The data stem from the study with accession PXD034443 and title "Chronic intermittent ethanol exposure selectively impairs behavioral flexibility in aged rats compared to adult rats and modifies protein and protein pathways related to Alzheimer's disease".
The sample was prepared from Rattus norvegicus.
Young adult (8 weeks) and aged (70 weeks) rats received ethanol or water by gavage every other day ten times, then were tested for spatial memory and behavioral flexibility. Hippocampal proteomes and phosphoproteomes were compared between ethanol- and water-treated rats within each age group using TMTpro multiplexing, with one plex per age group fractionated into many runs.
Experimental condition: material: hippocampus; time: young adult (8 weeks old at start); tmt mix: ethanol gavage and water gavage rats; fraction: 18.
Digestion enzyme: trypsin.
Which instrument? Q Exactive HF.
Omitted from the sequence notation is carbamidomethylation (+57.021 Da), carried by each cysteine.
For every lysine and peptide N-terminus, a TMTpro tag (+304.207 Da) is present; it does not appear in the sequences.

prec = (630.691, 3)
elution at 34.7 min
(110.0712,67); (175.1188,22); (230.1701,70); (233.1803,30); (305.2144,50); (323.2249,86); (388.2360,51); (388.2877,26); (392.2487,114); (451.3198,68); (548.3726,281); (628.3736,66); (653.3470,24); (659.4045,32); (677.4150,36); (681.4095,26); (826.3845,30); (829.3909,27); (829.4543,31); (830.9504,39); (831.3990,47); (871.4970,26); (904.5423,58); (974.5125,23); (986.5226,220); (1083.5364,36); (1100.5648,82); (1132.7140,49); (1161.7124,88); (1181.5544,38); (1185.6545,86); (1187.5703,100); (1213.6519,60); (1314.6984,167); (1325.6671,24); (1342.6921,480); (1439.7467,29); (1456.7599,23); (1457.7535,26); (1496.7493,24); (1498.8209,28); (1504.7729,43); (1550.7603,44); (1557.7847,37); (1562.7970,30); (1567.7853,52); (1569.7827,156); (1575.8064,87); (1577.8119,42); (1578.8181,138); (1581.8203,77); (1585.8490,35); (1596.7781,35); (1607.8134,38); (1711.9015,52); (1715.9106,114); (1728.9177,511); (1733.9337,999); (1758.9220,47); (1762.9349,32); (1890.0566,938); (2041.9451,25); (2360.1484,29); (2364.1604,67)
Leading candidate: SPRPEDNIEPK
Confidence: firm, 99%
Alternative assignments: none found
Calculated mass: 1889.0504 Da
Cleavages seen: 7 of 10
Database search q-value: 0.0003
Organism: Rattus norvegicus
Neutral mass: 1889.051 Da
Peak identities: 305.2144 (whole tag), 392.2487 (b1), 451.3198 (y1), 548.3726 (y2), 628.3736 (b3-NH3), 659.4045 (y3-H2O), 677.4150 (y3), 871.4970 (b5), 904.5423 (y5), 986.5226 (b6), 1083.5364 (b7-NH3), 1100.5648 (b7), 1185.6545 (a8), 1213.6519 (b8), 1314.6984 (a9), 1325.6671 (b9-NH3), 1342.6921 (b9), 1439.7467 (b10), 1498.8209 (y10), 1890.0566 (precursor)